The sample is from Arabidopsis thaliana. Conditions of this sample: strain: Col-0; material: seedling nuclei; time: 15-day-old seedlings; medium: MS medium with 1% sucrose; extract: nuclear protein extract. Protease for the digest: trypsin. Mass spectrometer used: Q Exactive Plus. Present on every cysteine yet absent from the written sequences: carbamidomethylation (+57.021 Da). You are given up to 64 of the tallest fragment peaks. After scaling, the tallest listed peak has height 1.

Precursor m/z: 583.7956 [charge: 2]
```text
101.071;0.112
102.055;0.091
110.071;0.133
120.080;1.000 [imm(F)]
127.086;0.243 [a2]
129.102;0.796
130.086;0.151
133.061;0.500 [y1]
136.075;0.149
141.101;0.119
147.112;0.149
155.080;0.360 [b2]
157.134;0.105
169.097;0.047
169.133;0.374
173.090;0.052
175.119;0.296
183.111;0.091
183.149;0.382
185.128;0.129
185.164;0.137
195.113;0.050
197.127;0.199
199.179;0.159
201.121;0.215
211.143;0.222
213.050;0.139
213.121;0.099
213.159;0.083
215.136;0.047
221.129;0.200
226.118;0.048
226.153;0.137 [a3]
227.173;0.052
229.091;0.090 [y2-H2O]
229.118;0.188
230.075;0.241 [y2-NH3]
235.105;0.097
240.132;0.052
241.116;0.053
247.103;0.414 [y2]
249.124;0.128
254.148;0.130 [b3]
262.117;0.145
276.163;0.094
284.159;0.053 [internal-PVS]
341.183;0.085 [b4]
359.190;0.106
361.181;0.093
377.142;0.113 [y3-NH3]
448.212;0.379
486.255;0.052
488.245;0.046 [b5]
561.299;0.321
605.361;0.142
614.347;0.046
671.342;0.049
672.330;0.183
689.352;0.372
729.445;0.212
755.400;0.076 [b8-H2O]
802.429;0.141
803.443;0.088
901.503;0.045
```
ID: GPVSFLATFNN
Conf.: 0.99
Calculated mass: 1165.5768 Da
Share of listed intensity explained: 31%
Bonds covered: 6 of 10
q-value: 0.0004
Species: Arabidopsis thaliana
Neutral mass: 1165.577 Da
Order not shown by the fragments: G1-P2, L6-F9